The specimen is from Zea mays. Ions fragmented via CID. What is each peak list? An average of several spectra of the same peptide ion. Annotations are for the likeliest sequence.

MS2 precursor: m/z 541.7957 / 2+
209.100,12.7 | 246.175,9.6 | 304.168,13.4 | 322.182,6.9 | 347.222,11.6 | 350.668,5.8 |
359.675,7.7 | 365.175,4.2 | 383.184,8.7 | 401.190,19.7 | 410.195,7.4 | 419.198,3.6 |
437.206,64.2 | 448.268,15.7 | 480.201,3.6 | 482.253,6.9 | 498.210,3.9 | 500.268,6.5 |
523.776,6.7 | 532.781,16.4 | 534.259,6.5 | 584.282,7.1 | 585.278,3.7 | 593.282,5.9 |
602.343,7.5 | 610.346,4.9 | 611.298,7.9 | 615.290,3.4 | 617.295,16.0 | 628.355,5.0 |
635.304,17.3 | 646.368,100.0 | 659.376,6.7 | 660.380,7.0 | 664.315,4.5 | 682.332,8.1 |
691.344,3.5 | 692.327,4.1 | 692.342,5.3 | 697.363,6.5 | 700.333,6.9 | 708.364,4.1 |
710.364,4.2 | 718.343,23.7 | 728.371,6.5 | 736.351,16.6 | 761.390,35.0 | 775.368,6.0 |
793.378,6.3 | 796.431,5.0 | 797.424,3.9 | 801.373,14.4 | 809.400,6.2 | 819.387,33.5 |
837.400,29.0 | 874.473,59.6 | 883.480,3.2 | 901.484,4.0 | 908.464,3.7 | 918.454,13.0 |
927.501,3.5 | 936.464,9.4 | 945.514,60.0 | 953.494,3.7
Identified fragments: 246.175 (y2), 347.222 (y3), 448.268 (y4), 646.368 (y6), 761.390 (y7), 874.473 (y8), 945.514 (y9), 209.100 (b2), 322.182 (b3), 437.206 (b4), 534.259 (b5), 635.304 (b6), 736.351 (b7), 837.400 (b8), 419.198 (b8++), 936.464 (b9), 628.355 (y6-H2O), 927.501 (y9-H2O), 304.168 (b3-H2O), 617.295 (b6-H2O), 718.343 (b7-H2O), 359.675 (b7-H2O++), 819.387 (b8-H2O), 410.195 (b8-H2O++), 918.454 (b9-H2O), 708.364 (a7), 809.400 (a8), 908.464 (a9), 532.781 (precursor-H2O++), 401.190 (internal PTTT), 500.268 (internal PTTTV)
Proposed peptide: HALDPTTTVK (very strong)
Share of listed intensity explained: 77%